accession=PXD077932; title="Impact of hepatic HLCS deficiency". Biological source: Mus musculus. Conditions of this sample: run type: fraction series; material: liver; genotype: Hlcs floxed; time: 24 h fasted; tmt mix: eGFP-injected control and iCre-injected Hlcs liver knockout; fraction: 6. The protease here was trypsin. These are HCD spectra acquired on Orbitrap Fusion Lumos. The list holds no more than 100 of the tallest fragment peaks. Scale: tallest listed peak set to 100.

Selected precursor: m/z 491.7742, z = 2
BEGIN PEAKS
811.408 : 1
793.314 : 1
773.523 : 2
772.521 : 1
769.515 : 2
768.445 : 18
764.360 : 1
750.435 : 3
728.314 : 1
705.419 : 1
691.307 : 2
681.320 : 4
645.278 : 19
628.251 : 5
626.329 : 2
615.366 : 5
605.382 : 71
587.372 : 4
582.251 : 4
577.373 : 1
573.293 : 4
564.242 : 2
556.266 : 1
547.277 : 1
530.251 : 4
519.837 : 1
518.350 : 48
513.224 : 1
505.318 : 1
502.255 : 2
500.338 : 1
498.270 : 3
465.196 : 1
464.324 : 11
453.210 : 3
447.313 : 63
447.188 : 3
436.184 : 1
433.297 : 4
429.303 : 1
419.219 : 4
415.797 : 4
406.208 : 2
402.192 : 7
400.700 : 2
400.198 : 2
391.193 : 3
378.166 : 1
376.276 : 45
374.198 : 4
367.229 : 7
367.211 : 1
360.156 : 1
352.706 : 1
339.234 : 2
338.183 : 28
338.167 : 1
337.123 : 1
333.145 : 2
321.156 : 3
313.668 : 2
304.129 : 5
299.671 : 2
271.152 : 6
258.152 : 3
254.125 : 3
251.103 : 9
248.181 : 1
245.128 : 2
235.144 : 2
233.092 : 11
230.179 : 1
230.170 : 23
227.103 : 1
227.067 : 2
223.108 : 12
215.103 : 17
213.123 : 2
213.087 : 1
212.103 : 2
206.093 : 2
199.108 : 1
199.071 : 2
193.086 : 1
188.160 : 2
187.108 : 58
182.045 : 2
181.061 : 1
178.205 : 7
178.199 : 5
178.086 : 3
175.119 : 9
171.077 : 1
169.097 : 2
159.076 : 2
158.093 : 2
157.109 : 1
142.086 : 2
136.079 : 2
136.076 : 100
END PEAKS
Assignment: DVYSAAK(tmt), probability 0.95
Modifications: a TMT 6/10/11-plex tag on K7 | Theoretical neutral mass: 981.5334 Da | Mass error: +0.5 ppm | Cleavages seen: 5 of 6 | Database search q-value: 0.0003 | Protein: Influenza virus NS1A-binding protein homolog (Ivns1abp, Q920Q8) | Residues: 104-110
Matched peaks: imm. Y = 136.076, int. SA = 159.076, a2 = 187.108, b2 = 215.103, int. YS-CO = 223.108, cleaved tag = 230.170, int. YS-H2O = 233.092, int. YS = 251.103, b3-H2O = 360.156, y1 = 376.276, b3 = 378.166, y2-H2O = 429.303, b4-H2O = 447.188, y2 = 447.313, b4 = 465.196, y3-H2O = 500.338, y3 = 518.350, y4-H2O = 587.372, y4 = 605.382, y5-H2O = 750.435, y5 = 768.445